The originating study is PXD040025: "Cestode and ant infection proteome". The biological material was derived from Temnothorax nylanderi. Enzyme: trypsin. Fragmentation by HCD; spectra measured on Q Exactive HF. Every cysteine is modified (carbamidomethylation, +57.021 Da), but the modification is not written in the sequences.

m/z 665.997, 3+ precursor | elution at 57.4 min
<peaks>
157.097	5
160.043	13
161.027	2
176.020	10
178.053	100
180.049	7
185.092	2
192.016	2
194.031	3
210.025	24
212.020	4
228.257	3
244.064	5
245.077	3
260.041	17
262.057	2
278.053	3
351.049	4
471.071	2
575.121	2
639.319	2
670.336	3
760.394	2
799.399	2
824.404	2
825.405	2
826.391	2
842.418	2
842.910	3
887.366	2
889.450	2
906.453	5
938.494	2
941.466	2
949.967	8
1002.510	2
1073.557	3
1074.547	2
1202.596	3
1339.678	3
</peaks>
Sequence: PSGASTGVHEALELRDNDK
How sure: almost certain, 99%
Mods: none
Formula: C82H134N26O32
Matched intensity: 17%
Cleavages seen: 9 of 18
Precursor neutral mass: 1994.969 Da
Specificity: one end was not made by the enzyme
Ions assigned: y18²⁺ at 949.967; a2 at 157.097; y17²⁺ at 906.453; y9 at 1073.557; y10 at 1202.596; y11 at 1339.678; y11²⁺ at 670.336; b2 at 185.092; y15²⁺ at 842.418; y18-NH3²⁺ at 941.466; b8-H2O at 639.319; y6 at 760.394; y7 at 889.450; y8 at 1002.510